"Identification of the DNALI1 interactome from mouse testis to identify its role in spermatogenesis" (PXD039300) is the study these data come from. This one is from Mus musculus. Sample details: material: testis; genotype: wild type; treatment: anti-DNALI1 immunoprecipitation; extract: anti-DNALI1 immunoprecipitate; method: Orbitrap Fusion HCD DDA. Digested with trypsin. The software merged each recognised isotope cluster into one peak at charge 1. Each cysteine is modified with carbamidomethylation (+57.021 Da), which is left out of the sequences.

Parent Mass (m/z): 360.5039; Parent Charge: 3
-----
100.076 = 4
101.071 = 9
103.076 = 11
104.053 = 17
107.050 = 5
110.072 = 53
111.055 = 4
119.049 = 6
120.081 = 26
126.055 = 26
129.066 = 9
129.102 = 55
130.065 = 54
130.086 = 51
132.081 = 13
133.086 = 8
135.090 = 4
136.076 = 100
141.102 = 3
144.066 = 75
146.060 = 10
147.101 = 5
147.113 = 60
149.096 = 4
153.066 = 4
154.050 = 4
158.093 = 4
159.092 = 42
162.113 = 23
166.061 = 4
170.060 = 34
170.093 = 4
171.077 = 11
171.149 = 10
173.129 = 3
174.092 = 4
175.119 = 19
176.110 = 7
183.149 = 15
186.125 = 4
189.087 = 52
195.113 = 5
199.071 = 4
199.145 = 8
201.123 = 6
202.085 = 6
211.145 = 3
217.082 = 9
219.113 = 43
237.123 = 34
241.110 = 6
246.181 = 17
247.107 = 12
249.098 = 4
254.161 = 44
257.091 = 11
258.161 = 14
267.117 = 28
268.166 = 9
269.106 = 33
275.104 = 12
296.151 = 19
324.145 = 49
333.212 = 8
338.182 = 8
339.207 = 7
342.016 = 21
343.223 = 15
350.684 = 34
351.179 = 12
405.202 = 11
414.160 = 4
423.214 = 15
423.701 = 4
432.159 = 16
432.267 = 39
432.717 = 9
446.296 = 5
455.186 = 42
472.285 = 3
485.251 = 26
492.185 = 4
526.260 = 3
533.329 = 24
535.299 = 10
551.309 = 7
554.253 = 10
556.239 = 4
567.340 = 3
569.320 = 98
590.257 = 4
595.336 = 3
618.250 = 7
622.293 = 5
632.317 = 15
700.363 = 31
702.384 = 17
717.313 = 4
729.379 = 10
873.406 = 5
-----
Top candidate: DTYMHWVK, confident
Chemical formula: C50H70N12O13S | Matched intensity: 40% | Backbone bonds with an ion: 5 of 7 | Residues the ladder does not order: D1-T2, H5-W6
Ions assigned: 147.113 (y1); 246.181 (y2); 569.320 (y4); 700.363 (y5); 350.684 (y5++); 217.082 (b2); 129.102 (y1-H2O); 130.086 (y1-NH3); 551.309 (y4-H2O); 423.701 (y6-NH3++); 199.071 (b2-H2O); 189.087 (a2); 423.214 (int(HWV)); 455.186 (int(MHW)); 554.253 (int(MHWV)); 618.250 (int(YMHW)); 104.053 (imm(M)); 110.072 (imm(H)); 136.076 (imm(Y)); 159.092 (imm(W))